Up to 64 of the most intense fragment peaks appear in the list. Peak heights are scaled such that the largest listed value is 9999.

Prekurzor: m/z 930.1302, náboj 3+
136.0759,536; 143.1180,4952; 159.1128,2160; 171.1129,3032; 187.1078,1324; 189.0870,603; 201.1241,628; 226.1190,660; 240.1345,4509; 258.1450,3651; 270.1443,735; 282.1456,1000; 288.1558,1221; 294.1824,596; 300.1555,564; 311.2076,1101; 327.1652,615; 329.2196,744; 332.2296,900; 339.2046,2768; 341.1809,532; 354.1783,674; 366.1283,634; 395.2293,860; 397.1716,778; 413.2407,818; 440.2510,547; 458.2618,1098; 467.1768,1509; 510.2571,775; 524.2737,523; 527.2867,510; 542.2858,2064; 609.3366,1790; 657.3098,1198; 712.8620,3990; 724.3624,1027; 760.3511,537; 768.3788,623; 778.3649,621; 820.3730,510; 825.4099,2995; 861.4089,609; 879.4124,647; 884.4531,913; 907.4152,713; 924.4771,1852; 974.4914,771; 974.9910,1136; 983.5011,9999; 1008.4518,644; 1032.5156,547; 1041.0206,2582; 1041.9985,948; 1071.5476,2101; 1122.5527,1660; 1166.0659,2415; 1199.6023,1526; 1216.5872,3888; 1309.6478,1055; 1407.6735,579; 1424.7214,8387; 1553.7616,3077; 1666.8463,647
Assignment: GISVTSYDPTTIEPQQFVTDNYGKK (0.99)
Modified residues: none; Backbone bonds with an ion: 17 of 24; Protein: Phosphoglycerate mutase (Celly_2650, F0R9X2); Residues: 101-125; Observed mass: 2787.369 Da; Order not fixed by the main ion series: G1-I2, S6-Y7, P9-T10, P14-Q15, N21-Y22, G23-K25
Identified fragments:
m/z 983.50: y17++
m/z 1424.72: y12
m/z 143.12: a2
m/z 240.13: b3-H2O
m/z 712.86: y12++
m/z 1216.59: y21++
m/z 258.15: b3
m/z 1553.76: y13
m/z 171.11: b2
m/z 825.41: y7
m/z 339.20: b4-H2O
m/z 1041.02: y18++
m/z 1166.07: y20++
m/z 159.11: internal SV-CO
m/z 1071.55: y9
m/z 542.29: internal PTTIE
m/z 924.48: y8
m/z 609.34: y5
m/z 1199.60: y10
m/z 467.18: internal TSYD
m/z 187.11: internal SV
m/z 288.16: internal SVT
m/z 974.99: y17-NH3++
m/z 458.26: b5
m/z 1309.65: y23++
m/z 724.36: y6
m/z 282.15: internal PTT-H2O
m/z 884.45: y15++
m/z 332.23: y3
m/z 413.24: internal PTTI
m/z 974.49: y17-H2O++
m/z 270.14: internal SVT-H2O
m/z 354.18: internal PQQ
m/z 226.12: internal PQ
m/z 1666.85: y14
m/z 366.13: internal SYD
m/z 201.12: internal IS
m/z 768.38: y13-H2O++
m/z 189.09: internal TS
m/z 300.16: internal PTT
m/z 440.25: b5-H2O
m/z 136.08: Imm-Y
m/z 527.29: b6-H2O

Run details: Species listed for the study: Cellulophaga lytica and Pseudosulfitobacter pseudonitzschiae. Experimental condition: material: cells from agar colonies; medium: RMAR agar (1.2% agar). The peptides result from digestion with trypsin. Spectra were acquired by HCD fragmentation; the instrument was Orbitrap Exploris 480.